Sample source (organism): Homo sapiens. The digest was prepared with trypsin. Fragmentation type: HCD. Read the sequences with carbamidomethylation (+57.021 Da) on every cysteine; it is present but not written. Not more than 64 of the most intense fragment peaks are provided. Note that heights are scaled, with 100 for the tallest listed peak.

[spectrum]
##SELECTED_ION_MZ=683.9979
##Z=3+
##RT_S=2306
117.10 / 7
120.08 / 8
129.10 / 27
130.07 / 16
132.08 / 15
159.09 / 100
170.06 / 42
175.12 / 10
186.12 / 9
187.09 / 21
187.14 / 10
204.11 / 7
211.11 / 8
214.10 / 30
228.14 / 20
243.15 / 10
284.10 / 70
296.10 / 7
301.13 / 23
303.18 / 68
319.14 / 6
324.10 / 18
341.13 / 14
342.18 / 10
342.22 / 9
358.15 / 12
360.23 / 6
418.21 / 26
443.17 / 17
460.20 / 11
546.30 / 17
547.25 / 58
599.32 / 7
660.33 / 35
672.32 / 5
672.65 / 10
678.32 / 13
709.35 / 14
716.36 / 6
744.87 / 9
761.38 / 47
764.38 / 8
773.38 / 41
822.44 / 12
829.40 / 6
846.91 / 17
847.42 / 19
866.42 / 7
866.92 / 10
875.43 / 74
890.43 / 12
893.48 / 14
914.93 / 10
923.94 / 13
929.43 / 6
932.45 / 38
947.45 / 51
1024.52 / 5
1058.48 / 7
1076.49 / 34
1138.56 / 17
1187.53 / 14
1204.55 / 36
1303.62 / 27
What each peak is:
- y1, 175.12
- y3, 303.18
- y4, 418.21
- y5, 547.25
- y6, 660.33
- y7, 761.38
- y8, 890.43
- y9, 947.45
- y10, 1076.49
- y11, 1204.55
- y12, 1303.62
- y13^2, 716.36
- y14^2, 744.87
- y15^2, 773.38
- y16^2, 846.91
- y17^2, 875.43
- y18^2, 932.45
- b2, 301.13
- b3, 358.15
- y9-H2O, 929.43
- y10-H2O, 1058.48
- y11-NH3, 1187.53
- y15-H2O^2, 764.38
- y17-H2O^2, 866.42
- y17-NH3^2, 866.92
- y18-NH3^2, 923.94
- b2-NH3, 284.10
- b3-NH3, 341.13
- b8-NH3, 829.40
- prec-NH3^3, 678.32
- internal GK, 186.12
- internal VQ, 228.14
- internal GGK, 243.15
- internal NGF, 319.14
- internal GGKV, 342.22
- imm(F), 120.08
- imm(W), 159.09
- y16^2+i, 847.42
Possible sequences:
1) WNGFGGKVQEGETIEDGAR (high)
Modifications: none | Elemental formula: C88H132N26O31 | Calculated monoisotopic mass: 2048.9552 Da | Matched intensity: 73% | Backbone bonds with an ion: 17 of 18 | Protein: Oxidized purine nucleoside triphosphate hydrolase (NUDT1, P36639) | Organism: Homo sapiens | Order not shown by the fragments: G17-A18